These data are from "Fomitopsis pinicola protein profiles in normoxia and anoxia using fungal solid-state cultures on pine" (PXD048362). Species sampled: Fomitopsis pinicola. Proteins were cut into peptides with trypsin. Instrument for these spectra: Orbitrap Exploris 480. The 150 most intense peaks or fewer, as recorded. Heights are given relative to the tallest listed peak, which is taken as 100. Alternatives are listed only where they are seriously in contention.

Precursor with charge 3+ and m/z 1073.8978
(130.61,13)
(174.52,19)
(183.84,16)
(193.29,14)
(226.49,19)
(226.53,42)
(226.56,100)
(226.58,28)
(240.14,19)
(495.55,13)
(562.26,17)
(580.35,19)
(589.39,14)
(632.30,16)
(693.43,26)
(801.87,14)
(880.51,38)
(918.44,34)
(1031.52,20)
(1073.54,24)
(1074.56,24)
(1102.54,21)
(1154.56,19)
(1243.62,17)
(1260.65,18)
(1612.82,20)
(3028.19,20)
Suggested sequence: LPQLQIPGTPSAGPYSPAALSAALSAQNNATGR
Confidence: 0.60
Ion assignments: 240.14 -> internal PAA; 580.35 -> b5; 632.30 -> y6; 693.43 -> b6; 918.44 -> y9; 1031.52 -> y10; 1243.62 -> y13-NH3; 1260.65 -> y13; 1612.82 -> y17